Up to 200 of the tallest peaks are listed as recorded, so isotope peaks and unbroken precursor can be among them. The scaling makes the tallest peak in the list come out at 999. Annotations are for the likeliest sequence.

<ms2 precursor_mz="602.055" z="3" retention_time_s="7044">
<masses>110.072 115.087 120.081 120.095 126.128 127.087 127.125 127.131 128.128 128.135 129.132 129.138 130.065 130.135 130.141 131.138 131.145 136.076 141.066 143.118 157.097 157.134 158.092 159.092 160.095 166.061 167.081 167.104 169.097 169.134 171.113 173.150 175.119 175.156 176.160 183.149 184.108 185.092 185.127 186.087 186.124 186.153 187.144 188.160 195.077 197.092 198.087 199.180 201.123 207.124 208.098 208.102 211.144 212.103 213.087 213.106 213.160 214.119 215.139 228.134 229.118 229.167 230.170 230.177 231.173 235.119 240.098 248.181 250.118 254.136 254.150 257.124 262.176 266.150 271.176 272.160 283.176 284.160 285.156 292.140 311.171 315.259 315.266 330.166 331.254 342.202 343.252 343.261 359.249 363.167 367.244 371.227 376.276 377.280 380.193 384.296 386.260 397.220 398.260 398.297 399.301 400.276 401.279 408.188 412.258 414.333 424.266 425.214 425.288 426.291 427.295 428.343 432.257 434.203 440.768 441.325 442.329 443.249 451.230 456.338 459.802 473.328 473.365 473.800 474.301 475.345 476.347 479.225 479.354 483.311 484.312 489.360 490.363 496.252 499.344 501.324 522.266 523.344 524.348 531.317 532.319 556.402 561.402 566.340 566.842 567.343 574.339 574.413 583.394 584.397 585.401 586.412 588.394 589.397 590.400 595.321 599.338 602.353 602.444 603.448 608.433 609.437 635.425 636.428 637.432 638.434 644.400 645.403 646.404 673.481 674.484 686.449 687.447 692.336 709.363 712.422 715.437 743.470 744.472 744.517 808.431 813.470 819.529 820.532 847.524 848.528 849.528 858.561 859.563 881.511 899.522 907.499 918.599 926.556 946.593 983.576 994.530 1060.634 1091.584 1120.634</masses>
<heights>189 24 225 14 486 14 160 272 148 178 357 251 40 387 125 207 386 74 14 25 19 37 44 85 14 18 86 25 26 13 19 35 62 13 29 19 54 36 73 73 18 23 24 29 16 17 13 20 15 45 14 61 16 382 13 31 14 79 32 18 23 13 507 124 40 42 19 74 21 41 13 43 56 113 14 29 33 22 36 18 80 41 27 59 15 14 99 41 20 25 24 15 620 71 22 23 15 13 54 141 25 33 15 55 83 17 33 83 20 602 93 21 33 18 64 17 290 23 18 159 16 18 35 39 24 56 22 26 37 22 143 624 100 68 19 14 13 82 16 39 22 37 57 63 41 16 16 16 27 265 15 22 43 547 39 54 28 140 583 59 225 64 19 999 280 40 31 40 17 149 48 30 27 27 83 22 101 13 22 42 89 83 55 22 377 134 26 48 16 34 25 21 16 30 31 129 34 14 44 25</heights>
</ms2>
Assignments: reporter ion 126.128, reporter ion 127.125, reporter ion 127.131, reporter ion 128.128, reporter ion 128.135, reporter ion 129.132, reporter ion 129.138, reporter ion 130.135, reporter ion 130.141, reporter ion 131.138, reporter ion 131.145, whole tag 230.170, whole tag iso1 231.173, int NAA 257.124, int VNA 285.156, int PNV 311.171, y1-NH3 359.249, y1 376.276, y1 iso1 377.280, a2 398.297, a2 iso1 399.301, int PNVN 425.214, b2 426.291, b2 iso1 427.295, y2 489.360, y2 iso1 490.363, int PNVNA 496.252, b3 523.344, b3 iso1 524.348, a4 608.433, a4 iso1 609.437, b4 636.428, b4 iso1 637.432, b4 iso2 638.434, y4 673.481, y4 iso1 674.484, y5 744.517, a6 819.529, a6 iso1 820.532, b6 847.524, b6 iso1 848.528, b6 iso2 849.528, y6 858.561, y6 iso1 859.563, a7 918.599, b7 946.593, b8 1060.634
Plausible peptides:
* [+229.1629]-PVPLPNVNAAILK[+229.1629], 99%
Modified residues: a TMT 6/10/11-plex tag on the N-terminus and a TMT 6/10/11-plex tag on K13 | Monoisotopic mass: 1803.1388 Da | Intensity explained: 53% | Bond coverage: 9 of 12 | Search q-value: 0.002 | Cleavage: one end was not made by the enzyme | Order taken from the database: P1-V2, P5-N6, A10-I11

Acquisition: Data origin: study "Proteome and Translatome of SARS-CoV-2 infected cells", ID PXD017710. Source species: Homo sapiens. The protein sample was treated with trypsin for digestion. Which instrument and fragmentation? Q Exactive HF and HCD.